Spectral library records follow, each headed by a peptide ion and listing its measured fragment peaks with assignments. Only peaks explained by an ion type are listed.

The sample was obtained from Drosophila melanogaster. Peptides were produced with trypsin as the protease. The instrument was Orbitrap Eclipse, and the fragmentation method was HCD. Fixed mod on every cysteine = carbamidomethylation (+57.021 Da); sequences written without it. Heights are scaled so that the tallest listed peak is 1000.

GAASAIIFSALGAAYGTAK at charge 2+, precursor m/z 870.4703
1453.808 <60> y15; 1382.766 <237> y14; 1269.684 <790> y13; 1251.673 <78> y13-H2O; 1156.599 <1000> y12; 1138.588 <108> y12-H2O; 1009.531 <591> y11; 991.522 <53> y11-H2O;
922.499 <313> y10; 851.461 <369> y9; 738.378 <691> y8; 731.407 <73> b8; 720.367 <41> y8-H2O; 681.356 <178> y7; 610.319 <269> y6; 584.341 <117> b7;
566.331 <51> b7-H2O; 556.346 <51> a7; 539.282 <362> y5; 471.256 <451> b6; 453.246 <317> b6-H2O; 443.261 <179> a6; 426.235 <139> y9++; 376.219 <238> y4;
358.210 <50> y4-H2O; 358.172 <447> b5; 343.197 <58> int. ASAI; 340.161 <383> b5-H2O; 330.178 <63> a5; 319.198 <99> y3; 313.187 <81> int. ALGA; 287.135 <135> b4;
272.161 <82> int. SAI; 269.125 <334> b4-H2O; 254.150 <55> int. SAI-H2O; 242.150 <63> int. ALG; 230.113 <76> int. AAS; 227.175 <44> int. II; 218.150 <70> y2; 212.103 <101> int. AAS-H2O;
201.123 <66> y2-NH3; 200.139 <95> y2-H2O; 200.103 <125> b3; 185.128 <48> int. AI; 159.076 <42> int. AS; 147.113 <67> y1
Confidence: 99%

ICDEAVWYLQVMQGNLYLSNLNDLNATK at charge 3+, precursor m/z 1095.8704
1760.887 <119> y16-NH3; 1649.853 <289> y15; 1632.836 <123> y15-NH3; 1365.699 <712> y12; 1278.579 <112> b10; 1202.633 <700> y11; 1185.620 <152> y11-NH3; 1150.527 <110> b9;
1089.549 <1000> y10; 1037.435 <380> b8; 1002.518 <345> y9; 888.473 <234> y8; 874.376 <188> b7; 775.393 <356> y7; 688.297 <235> b6; 661.351 <150> y6;
589.228 <182> b5; 546.325 <113> y5; 504.281 <107> int. YLQV; 476.144 <448> int. CDEA; 463.232 <170> int. WYL; 433.240 <384> y4; 415.182 <260> int. DEAV; 405.213 <174> int. YLQ;
405.108 <171> int. CDE; 359.175 <109> int. QVM; 343.162 <84> int. LND; 341.217 <106> int. LQV; 319.197 <130> y3; 316.114 <244> int. DEA; 285.156 <108> int. GNL; 277.155 <91> int. YL;
276.065 <157> int. CD; 274.122 <164> b2; 248.160 <203> y2; 242.149 <129> int. LQ; 228.134 <104> int. QV; 200.140 <80> int. QV-CO; 186.087 <97> int. QG
Confidence: 99%

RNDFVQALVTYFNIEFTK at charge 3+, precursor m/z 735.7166
1445.770 <27> y12; 1374.732 <43> y11; 1307.669 <30> b11; 1261.644 <267> y10; 1243.628 <33> y10-H2O; 1162.575 <598> y9; 1126.598 <165> b10-H2O; 1061.528 <322> y8;
1043.560 <182> b9; 1015.566 <80> a9; 944.493 <585> b8; 916.498 <166> a8; 898.465 <452> y7; 831.410 <1000> b7; 814.377 <25> b7-NH3; 803.415 <130> a7;
760.373 <351> b6; 751.397 <212> y6; 637.355 <85> y5; 632.315 <283> b5; 604.320 <33> a5; 572.808 <56> b10++; 563.804 <54> b10-H2O++; 533.247 <234> b4;
526.228 <52> int. TYFN; 524.271 <188> y4; 506.261 <44> y4-H2O; 504.244 <44> int. FNIE; 472.751 <80> b8++; 425.181 <39> int. YFN; 416.209 <335> b7++; 412.186 <29> int. TYF;
407.696 <43> b7-NH3++; 395.229 <152> y3; 386.178 <76> b3; 380.691 <207> b6++; 357.177 <49> int. NIE; 316.661 <123> b5++; 311.139 <26> int. YF; 283.144 <37> int. YF-CO;
267.127 <21> b4++; 265.118 <36> int. TY; 262.119 <68> int. FN; 248.160 <82> y2; 237.123 <107> int. TY-CO; 228.134 <57> int. VQ; 201.123 <103> int. VT; 200.139 <30> int. VQ-CO;
185.128 <76> int. AL; 173.128 <196> int. VT-CO; 157.133 <63> int. AL-CO
Confidence: 99%

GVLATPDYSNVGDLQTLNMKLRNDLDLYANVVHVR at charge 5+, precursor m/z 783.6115
1256.671 <145> y21++; 1193.142 <269> y20++ M+1; 1192.644 <138> y20++; 1185.644 <161> y10; 1158.256 <234> y30+++; 1142.123 <179> y19++; 1125.906 <150> y29+++; 1085.578 <472> y18++;
1070.610 <335> y9; 1033.213 <263> y27+++; 1004.202 <177> y26+++; 1000.471 <157> b10-H2O; 957.523 <750> y8; 933.164 <630> y24+++; 914.156 <220> y23+++; 842.444 <197> y14++;
838.450 <273> y21+++ M+1; 838.120 <136> y21+++; 794.461 <684> y7; 723.424 <749> y6; 676.292 <473> int. PDYSNV; 609.384 <243> y5; 577.224 <229> int. PDYSN; 510.314 <748> y4;
479.263 <140> y8++; 463.183 <155> int. PDYS; 442.266 <494> b5; 424.254 <155> b5-H2O; 414.271 <383> a5; 411.246 <352> y3; 376.150 <310> int. PDY; 362.215 <139> y6++;
343.197 <145> int. LQT; 341.218 <513> b4; 329.182 <354> int. TLN; 314.134 <158> int. TPD; 313.224 <191> a4; 286.176 <324> int. LAT; 274.188 <142> y2; 270.181 <1000> b3;
268.165 <180> int. LAT-H2O; 175.119 <220> y1; 157.097 <373> b2
Confidence: 99%

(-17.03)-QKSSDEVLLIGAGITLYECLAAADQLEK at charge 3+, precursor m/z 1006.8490
1624.783 <241> y14; 1608.890 <106> b16; 1523.739 <172> y13; 1495.800 <79> b15; 1477.783 <173> b15-H2O; 1410.655 <689> y12; 1394.747 <107> b14; 1281.665 <232> b13;
1263.660 <55> b13-H2O; 1247.591 <540> y11; 1229.580 <117> y11-H2O; 1224.639 <113> b12; 1153.610 <101> b11; 1118.548 <578> y10; 1096.586 <744> b10; 1068.590 <83> a10;
983.502 <587> b9; 965.494 <79> b9-H2O; 958.518 <350> y9; 955.509 <111> a9; 870.418 <414> b8; 852.410 <93> b8-H2O; 845.435 <893> y8; 842.427 <131> a8;
796.439 <77> b16-NH3++; 774.398 <1000> y7; 757.336 <279> b7; 756.389 <50> y7-H2O; 748.401 <143> b15++; 739.396 <67> b15-H2O++; 739.321 <70> b7-H2O; 729.340 <58> a7;
703.361 <594> y6; 658.267 <88> b6; 641.338 <95> b13++; 640.256 <81> b6-H2O; 632.324 <382> y5; 624.295 <53> y11++; 529.226 <125> b5; 517.298 <209> y4;
500.270 <80> y4-NH3; 453.144 <52> int. YEC; 403.163 <47> int. ECL; 389.239 <146> y3; 386.167 <57> int. AADQ; 345.158 <45> int. CLA; 299.172 <78> a3; 293.114 <54> int. YE;
276.155 <124> y2; 272.161 <105> int. GIT; 258.145 <99> y2-H2O; 254.150 <109> int. GIT-H2O; 244.092 <89> int. DQ; 240.134 <87> b2; 215.139 <80> int. IT; 197.128 <66> int. IT-H2O;
187.144 <87> int. IT-CO; 186.087 <63> int. GAG; 171.113 <52> int. IG
Confidence: 99%